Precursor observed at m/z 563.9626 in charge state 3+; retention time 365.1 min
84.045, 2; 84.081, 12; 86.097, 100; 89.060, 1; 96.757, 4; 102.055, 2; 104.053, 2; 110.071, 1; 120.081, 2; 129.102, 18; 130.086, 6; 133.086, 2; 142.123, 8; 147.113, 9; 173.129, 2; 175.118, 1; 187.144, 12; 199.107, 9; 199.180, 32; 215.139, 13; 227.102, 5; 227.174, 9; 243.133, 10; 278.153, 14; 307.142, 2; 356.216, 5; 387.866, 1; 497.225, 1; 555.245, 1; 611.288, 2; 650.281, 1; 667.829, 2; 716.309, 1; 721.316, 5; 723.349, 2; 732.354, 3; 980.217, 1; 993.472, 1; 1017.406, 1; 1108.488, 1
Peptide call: ILELIDSGKAEGADMK, 0.99
Modifications: none
Molecular formula: C72H124N18O26S
Monoisotopic mass: 1688.8655 Da
Explained intensity: 82%
Bonds covered: 9 of 15
From protein: Aldehyde dehydrogenase domain-containing protein (TRIADDRAFT_37388, B3RSM9)
Neutral mass: 1688.866 Da
Order not fixed by the main ion series: S7-K9, E11-D14
Ion assignments:
84.045, 2 imm E-H2O; 84.081, 12 imm K-NH3; 86.097, 100 imm L/I; 89.060, 1 ?; 96.757, 4 ?; 102.055, 2 imm E; 104.053, 2 imm M; 110.071, 1 ?; 120.081, 2 ?; 129.102, 18 y1-H2O; 130.086, 6 y1-NH3; 133.086, 2 ?; 142.123, 8 ?; 147.113, 9 y1; 173.129, 2 ?; 175.118, 1 ?; 187.144, 12 ?; 199.107, 9 ?; 199.180, 32 a2; 215.139, 13 int LE-CO; 227.102, 5 ?; 227.174, 9 b2; 243.133, 10 int LE; 278.153, 14 y2; 307.142, 2 ?; 356.216, 5 b3; 387.866, 1 ?; 497.225, 1 ?; 555.245, 1 ?; 611.288, 2 y12++; 650.281, 1 y6; 667.829, 2 y13++; 716.309, 1 ?; 721.316, 5 y7; 723.349, 2 y14-H2O++; 732.354, 3 y14++; 980.217, 1 ?; 993.472, 1 y10; 1017.406, 1 ?; 1108.488, 1 y11

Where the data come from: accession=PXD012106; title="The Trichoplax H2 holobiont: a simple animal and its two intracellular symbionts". In terms of species, the sample is from Trichoplax sp. H2. Sample conditions: material: whole animals. For digestion, trypsin was used. The peptide ions were fragmented by HCD; the mass spectrometer was Q Exactive.